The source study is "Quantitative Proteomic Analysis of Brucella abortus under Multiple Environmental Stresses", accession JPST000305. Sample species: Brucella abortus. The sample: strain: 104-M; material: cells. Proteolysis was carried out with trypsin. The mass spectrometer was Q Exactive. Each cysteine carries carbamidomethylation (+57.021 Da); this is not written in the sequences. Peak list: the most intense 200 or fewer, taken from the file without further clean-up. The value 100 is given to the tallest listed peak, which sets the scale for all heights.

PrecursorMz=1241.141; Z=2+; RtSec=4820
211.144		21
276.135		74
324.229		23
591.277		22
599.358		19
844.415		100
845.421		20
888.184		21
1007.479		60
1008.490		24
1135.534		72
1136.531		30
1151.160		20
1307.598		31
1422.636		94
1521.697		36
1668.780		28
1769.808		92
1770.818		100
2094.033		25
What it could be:
1) FQLPLITFVDTAGAYPGVSAEER (confidence 0.99)
Mods: none | Elemental formula: C114H173N27O35 | Calculated mass: 2480.2587 Da | Intensity explained: 93% | Bond coverage: 11 of 22 | Observed mass: 2480.267 Da | Stretches of unproven order: F1-Q2, L3-L5, T11-A12, G13-A14, P16-V18, S19-R23
Ions assigned:
mz,ion
211.144,int(LP)
276.135,b(2)
324.229,int(LPL)
591.277,y(5)
599.358,b(5)
844.415,y(8)
845.421,y(8) 13C
1007.479,y(9)
1008.490,y(9) 13C
1135.534,y(11)
1136.531,y(11) 13C
1307.598,y(13)
1422.636,y(14)
1521.697,y(15)
1668.780,y(16)
1769.808,y(17)
1770.818,y(17) 13C